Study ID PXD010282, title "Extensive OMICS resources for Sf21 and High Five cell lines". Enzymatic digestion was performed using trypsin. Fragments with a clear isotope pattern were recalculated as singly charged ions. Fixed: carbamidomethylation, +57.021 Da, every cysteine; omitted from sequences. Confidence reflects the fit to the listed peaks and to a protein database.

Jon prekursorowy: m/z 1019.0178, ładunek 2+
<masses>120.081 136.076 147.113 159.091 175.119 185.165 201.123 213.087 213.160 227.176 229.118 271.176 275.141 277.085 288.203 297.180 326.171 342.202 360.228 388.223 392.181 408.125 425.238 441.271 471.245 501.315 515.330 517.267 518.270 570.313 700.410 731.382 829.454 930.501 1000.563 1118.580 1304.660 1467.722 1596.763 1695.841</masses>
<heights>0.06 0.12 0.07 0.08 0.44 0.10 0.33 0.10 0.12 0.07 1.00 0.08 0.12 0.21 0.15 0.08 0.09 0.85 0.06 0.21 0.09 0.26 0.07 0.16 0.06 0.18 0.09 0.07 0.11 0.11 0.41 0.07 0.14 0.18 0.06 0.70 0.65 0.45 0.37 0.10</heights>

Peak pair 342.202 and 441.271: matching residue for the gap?
It works out to 99.069, which fits valine (V) (residue mass 99.068).

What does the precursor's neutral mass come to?
(m/z − 1.00728) × 2 = 2036.021 Da.

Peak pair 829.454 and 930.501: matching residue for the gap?
The gap amounts to 101.047; the matching residue is threonine (T) at residue mass 101.048.

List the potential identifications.
- DLLVEYWTSTEGQNILR [almost certain, 99%]

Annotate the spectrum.
229.118 [b2] | 342.202 [b3] | 1118.580 [y10] | 1304.660 [y11] | 1467.722 [y12] | 175.119 [y1] | 700.410 [y6] | 1596.763 [y13] | 201.123 [a2] | 930.501 [y8] | 441.271 [b4] | 288.203 [y2] | 829.454 [y7] | 136.076 [Imm-Y] | 213.160 [internal LV] | 570.313 [b5] | 185.165 [internal LV-CO] | 1695.841 [y14] | 515.330 [y4] | 392.181 [internal VEY] | 159.091 [Imm-W] | 271.176 [y2-NH3] | 227.176 [internal LL]